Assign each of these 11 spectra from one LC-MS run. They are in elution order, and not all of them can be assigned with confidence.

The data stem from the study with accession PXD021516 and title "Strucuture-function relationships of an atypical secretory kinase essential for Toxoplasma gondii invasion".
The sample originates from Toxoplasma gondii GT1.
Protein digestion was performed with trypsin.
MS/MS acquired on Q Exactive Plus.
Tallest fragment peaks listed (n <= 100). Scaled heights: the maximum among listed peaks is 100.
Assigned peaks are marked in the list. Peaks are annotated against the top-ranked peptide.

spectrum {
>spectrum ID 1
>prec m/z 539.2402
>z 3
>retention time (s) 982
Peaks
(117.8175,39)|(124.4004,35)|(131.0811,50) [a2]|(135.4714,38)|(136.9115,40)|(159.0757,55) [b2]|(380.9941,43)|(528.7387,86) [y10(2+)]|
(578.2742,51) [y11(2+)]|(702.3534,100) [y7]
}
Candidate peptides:
#1 SAAC[Carbamidomethyl]AVC[Carbamidomethyl]GHPGQGTSR (highly likely, 90%)
Monoisotopic mass: 1614.6991 Da | Error: -0.2 ppm | Intensity explained: 64% | Observed mass: 1614.699 Da

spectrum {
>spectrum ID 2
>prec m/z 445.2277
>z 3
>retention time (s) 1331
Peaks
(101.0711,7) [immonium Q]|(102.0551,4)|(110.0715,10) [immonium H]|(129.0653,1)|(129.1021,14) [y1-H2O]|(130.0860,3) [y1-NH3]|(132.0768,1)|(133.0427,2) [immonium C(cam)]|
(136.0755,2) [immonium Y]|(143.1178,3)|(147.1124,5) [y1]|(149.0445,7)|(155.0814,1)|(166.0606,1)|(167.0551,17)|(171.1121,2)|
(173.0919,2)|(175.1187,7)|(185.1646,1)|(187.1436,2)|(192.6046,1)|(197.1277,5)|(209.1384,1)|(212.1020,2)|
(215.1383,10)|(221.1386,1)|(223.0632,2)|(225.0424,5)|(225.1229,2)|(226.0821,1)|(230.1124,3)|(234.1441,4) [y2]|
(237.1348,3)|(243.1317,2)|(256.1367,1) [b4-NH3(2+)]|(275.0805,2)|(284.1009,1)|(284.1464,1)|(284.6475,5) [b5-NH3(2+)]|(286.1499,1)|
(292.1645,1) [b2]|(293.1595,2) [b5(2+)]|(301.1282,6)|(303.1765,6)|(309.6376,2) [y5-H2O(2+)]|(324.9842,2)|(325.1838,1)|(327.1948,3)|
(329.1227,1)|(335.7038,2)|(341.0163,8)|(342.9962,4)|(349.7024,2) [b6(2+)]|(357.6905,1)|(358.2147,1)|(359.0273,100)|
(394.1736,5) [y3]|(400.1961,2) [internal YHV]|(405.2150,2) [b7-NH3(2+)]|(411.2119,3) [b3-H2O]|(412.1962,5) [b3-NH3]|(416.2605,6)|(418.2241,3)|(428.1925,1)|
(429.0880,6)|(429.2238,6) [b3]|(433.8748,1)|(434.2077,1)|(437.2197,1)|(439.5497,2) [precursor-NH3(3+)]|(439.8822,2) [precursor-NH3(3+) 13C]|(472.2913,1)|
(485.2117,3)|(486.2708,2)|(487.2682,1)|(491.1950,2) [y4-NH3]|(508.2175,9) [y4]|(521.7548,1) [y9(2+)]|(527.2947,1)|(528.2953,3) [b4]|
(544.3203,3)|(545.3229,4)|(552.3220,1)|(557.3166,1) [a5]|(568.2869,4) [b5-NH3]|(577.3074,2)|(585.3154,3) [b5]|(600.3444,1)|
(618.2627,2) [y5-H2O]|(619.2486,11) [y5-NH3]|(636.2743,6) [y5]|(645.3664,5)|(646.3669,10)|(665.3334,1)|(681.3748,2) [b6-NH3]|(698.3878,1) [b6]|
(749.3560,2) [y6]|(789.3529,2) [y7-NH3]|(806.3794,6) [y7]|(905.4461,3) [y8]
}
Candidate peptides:
#1 KYHVGLQNC[Carbamidomethyl]SK (almost certain, 99%)
Monoisotopic mass: 1332.6609 Da | Error: +0.3 ppm | Intensity explained: 33% | Observed mass: 1332.661 Da

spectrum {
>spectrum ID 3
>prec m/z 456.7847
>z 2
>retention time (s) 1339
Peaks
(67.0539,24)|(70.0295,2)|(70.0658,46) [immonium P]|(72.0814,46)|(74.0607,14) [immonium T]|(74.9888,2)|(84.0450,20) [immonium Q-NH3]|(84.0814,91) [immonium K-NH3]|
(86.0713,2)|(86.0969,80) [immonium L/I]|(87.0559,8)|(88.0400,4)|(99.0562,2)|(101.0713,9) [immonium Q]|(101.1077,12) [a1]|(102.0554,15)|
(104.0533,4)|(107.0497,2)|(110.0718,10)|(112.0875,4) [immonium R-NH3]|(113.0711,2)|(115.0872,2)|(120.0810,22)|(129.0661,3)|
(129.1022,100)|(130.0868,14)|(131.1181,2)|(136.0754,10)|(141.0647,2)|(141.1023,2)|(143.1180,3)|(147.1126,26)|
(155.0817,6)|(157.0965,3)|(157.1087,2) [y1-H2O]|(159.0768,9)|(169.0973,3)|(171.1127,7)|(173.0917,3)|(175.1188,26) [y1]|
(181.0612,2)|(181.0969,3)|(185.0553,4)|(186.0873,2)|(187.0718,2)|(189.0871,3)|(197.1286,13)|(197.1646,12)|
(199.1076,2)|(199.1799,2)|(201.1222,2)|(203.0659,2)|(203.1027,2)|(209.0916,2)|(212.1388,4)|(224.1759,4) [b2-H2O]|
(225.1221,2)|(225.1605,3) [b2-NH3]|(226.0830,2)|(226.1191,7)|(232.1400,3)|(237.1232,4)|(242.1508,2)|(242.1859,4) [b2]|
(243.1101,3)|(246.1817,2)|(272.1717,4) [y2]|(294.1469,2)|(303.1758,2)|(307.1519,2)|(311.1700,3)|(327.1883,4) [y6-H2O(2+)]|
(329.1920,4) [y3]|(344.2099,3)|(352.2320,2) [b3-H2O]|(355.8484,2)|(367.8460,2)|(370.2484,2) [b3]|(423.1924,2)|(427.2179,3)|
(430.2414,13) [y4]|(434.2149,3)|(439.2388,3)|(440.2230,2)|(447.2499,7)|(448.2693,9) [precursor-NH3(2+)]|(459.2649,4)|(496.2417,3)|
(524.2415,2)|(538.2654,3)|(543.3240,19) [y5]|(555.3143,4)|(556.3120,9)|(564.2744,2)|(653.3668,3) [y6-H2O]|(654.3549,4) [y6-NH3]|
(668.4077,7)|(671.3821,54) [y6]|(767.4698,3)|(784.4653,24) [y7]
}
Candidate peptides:
#1 KIQITGPR (almost certain, 99%)
Monoisotopic mass: 911.5553 Da | Error: -0.4 ppm | Intensity explained: 48% | Observed mass: 911.555 Da

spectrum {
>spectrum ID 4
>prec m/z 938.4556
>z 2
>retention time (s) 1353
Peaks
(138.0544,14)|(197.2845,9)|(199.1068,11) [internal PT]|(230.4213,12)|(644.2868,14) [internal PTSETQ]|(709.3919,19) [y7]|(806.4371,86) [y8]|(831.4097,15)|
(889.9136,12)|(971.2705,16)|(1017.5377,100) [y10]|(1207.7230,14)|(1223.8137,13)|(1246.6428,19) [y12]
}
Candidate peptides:
#1 TNPTSETQPNPPPPSPSK (about even, 60%)
Observed mass: 1874.897 Da

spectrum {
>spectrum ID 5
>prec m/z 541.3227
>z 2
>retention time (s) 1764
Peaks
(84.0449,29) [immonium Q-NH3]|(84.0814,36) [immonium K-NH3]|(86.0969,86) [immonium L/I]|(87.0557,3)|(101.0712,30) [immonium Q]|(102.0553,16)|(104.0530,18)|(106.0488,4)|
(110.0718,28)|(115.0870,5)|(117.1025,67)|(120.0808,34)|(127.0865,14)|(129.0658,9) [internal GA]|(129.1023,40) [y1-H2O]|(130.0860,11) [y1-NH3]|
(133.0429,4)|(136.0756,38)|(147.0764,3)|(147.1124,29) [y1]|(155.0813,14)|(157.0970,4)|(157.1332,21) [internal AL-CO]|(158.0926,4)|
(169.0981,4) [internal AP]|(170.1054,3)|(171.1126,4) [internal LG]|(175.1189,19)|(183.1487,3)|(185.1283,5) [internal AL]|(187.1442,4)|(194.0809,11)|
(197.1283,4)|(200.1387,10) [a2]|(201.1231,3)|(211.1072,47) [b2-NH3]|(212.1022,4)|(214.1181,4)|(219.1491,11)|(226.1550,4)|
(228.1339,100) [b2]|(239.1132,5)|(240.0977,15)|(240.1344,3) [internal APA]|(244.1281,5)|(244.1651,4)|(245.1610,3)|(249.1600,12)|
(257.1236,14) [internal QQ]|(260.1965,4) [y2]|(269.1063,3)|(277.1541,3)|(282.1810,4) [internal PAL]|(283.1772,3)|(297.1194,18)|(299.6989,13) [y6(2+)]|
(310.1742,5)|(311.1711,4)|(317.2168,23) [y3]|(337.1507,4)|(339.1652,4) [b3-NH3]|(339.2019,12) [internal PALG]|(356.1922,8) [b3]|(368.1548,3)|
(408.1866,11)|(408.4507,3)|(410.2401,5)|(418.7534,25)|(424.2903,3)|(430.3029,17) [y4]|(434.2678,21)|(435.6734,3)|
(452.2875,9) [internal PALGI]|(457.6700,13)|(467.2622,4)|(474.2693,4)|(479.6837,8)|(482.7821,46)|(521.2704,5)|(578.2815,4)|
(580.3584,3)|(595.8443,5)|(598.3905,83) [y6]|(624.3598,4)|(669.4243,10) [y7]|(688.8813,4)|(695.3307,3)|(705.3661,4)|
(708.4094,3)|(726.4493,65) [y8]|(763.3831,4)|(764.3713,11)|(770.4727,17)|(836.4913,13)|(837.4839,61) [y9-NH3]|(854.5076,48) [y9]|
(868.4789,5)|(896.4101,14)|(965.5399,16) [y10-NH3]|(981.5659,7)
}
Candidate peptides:
#1 VQQGAPALGIK (almost certain, 99%)
Monoisotopic mass: 1080.6291 Da | Error: +1.6 ppm | Intensity explained: 56% | Observed mass: 1080.631 Da

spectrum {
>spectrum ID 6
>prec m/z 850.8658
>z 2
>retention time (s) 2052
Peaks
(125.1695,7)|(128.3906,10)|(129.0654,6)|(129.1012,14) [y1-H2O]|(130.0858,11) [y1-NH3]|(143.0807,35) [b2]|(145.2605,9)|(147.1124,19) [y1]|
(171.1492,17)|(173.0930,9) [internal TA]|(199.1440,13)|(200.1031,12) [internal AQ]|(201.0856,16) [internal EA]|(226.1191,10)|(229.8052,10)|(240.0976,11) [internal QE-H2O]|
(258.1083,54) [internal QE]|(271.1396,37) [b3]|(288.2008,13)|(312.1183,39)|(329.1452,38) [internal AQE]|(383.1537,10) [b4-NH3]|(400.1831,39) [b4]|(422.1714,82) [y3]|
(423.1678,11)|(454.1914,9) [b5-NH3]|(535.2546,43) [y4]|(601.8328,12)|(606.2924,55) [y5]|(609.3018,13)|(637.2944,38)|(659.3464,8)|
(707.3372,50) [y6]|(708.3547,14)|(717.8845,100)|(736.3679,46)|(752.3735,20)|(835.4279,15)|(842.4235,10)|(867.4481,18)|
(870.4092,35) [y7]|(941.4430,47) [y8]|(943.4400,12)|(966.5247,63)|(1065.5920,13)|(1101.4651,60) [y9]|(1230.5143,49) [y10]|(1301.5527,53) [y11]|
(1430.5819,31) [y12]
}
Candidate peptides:
#1 AAQEAEC[Carbamidomethyl]AYTALC[Carbamidomethyl]DK (almost certain, 99%)
Monoisotopic mass: 1699.7182 Da | Error: -0.7 ppm | Intensity explained: 61% | Observed mass: 1699.717 Da
Likely also present: VVADDHVVSTFGTGAVK/2 at m/z 851.44, with b2 199.14, b6 637.29, b7 736.37, b8 835.43, y10 966.52, y11 1065.59

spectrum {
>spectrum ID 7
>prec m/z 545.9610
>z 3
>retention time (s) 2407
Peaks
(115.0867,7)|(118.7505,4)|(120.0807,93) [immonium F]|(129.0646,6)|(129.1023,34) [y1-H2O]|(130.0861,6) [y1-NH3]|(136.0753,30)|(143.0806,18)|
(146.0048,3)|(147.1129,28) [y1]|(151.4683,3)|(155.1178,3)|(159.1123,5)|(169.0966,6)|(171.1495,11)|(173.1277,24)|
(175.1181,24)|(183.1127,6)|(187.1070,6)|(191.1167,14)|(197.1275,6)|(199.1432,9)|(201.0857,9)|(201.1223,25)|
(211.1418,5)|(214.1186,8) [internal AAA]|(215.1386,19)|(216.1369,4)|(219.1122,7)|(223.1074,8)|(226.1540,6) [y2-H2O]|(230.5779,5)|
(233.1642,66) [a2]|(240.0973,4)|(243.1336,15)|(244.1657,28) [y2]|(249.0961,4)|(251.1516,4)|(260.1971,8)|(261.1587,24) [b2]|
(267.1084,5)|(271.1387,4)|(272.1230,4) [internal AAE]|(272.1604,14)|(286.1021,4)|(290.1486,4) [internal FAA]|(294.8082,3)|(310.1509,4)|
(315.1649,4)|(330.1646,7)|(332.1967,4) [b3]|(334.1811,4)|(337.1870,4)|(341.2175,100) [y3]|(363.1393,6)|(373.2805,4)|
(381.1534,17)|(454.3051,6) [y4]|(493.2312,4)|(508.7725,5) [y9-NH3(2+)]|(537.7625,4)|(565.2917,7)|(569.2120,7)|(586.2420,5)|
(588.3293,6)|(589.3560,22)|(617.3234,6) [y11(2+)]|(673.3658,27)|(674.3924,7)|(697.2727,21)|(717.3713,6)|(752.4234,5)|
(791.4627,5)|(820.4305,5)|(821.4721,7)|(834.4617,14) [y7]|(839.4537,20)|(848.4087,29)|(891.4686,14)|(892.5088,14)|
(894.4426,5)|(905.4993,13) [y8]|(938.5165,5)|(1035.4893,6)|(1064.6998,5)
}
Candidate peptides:
#1 IFAAAEQAGWHLPPK (almost certain, 99%)
Monoisotopic mass: 1634.8569 Da | Error: +2.6 ppm | Intensity explained: 42% | Observed mass: 1634.861 Da

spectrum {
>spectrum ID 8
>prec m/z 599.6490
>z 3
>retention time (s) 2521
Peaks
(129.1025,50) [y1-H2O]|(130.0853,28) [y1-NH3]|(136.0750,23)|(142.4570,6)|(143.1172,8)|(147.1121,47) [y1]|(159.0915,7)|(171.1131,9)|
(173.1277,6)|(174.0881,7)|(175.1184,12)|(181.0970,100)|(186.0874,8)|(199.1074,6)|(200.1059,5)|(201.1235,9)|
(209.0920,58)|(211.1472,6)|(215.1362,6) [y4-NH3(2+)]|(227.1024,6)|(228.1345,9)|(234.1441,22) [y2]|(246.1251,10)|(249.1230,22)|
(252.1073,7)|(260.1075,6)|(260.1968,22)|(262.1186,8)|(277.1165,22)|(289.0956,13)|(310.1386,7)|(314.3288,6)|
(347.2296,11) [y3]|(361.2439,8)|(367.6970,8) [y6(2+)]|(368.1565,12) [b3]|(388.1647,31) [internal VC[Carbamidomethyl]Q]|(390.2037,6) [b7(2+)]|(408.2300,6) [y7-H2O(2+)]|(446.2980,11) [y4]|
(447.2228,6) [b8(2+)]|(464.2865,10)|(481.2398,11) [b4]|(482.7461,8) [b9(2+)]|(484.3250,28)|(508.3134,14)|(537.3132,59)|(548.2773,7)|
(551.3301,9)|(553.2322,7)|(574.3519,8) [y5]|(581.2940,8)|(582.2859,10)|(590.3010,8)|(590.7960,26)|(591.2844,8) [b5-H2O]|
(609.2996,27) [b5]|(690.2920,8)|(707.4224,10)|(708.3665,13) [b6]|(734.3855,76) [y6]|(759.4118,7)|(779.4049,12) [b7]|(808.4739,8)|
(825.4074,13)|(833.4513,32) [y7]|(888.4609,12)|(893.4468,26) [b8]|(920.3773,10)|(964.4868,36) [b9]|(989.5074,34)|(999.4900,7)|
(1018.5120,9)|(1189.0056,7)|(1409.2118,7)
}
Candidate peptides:
#1 TEHIQVANAVC[Carbamidomethyl]QVLSK (almost certain, 99%)
Monoisotopic mass: 1795.9251 Da | Error: +0.1 ppm | Intensity explained: 41% | Observed mass: 1795.925 Da

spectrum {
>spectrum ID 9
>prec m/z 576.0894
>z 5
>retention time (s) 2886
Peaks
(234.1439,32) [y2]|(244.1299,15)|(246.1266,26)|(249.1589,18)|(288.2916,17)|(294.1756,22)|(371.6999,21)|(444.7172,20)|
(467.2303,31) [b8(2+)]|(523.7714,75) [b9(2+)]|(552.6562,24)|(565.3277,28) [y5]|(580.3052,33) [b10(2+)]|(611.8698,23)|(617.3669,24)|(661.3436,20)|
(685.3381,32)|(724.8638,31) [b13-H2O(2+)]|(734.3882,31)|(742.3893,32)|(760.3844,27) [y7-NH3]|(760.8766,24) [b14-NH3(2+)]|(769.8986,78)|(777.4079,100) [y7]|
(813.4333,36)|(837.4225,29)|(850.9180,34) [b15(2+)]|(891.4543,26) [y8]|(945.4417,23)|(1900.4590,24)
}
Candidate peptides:
#1 KSVTENHHLIYGSAYVGENPDAFLSK (highly likely, 90%)
Monoisotopic mass: 2875.4141 Da | Error: -1.2 ppm | Intensity explained: 46% | Observed mass: 2875.411 Da

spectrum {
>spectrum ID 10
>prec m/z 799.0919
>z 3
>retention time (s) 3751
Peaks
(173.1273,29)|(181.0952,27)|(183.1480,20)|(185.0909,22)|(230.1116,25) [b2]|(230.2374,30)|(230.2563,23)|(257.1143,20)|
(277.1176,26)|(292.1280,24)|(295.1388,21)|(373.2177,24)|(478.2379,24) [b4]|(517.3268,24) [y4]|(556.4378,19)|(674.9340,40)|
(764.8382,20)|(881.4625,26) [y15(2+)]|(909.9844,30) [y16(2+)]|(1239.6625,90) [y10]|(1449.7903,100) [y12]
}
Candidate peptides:
#1 QTTFVGPTNPIFDELFALEKK (highly likely, 90%)
Monoisotopic mass: 2394.2471 Da | Error: +2.8 ppm | Intensity explained: 48% | Observed mass: 2394.254 Da

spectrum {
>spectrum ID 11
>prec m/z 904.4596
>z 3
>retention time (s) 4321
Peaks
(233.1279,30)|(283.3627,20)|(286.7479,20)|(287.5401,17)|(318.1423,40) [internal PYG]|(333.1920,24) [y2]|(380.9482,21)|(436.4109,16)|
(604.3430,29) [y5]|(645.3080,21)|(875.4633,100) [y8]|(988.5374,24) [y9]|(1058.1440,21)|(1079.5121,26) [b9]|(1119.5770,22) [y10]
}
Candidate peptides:
#1 FTPDNLFLMPYGPVMLGDVSALWK (highly likely, 90%)
Monoisotopic mass: 2710.3539 Da | Error: +1.1 ppm | Intensity explained: 62% | Observed mass: 2710.357 Da